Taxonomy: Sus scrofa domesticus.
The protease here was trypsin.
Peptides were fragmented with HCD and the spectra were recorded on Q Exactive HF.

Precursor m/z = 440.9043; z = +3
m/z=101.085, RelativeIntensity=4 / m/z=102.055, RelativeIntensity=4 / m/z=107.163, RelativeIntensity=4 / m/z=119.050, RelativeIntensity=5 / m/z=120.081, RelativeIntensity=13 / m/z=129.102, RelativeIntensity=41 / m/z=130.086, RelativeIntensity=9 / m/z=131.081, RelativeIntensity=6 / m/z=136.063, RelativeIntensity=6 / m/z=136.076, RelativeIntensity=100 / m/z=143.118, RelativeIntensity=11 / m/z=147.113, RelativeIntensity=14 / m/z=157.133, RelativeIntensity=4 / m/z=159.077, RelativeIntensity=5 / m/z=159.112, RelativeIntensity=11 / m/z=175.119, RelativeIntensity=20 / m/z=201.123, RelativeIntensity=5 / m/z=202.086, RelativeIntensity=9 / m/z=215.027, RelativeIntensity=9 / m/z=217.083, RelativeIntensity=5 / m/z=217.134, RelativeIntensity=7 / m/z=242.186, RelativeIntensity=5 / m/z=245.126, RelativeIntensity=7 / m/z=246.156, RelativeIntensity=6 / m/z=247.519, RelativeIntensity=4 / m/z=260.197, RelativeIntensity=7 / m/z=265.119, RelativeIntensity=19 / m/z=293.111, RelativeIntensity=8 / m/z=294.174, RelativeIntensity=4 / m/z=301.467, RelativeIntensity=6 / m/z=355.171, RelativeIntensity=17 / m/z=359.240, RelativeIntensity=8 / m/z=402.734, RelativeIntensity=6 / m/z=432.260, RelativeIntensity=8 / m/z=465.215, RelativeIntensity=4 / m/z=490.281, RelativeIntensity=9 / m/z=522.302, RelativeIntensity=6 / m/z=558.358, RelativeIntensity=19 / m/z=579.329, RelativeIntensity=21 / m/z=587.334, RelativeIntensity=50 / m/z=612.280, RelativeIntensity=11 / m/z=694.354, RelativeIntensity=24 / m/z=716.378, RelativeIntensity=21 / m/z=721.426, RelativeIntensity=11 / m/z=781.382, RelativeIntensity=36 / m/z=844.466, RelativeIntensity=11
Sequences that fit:
1. YEALKEPMIAR - firm, 99%
Modified residues: none
Elemental formula: C59H97N15O17S
Calculated mass: 1319.6908 Da
Backbone bonds with an ion: 9 of 10
Protein match: Spectrin alpha chain, non-erythrocytic 1 (SPTAN1, A0A0B8RZ36)
Neutral mass: 1319.691 Da
Order not shown by the fragments: A3-L4
Assigned peaks: {"immonium Y": 136.076, "y5": 587.334, "y10++": 579.329, "y6": 716.378, "y1": 175.119, "a2": 265.119, "y7": 844.466, "y4": 490.281, "b2": 293.111, "y3": 359.240, "y2": 246.156, "internal LK": 242.186, "y5++": 294.174, "immonium E": 102.055}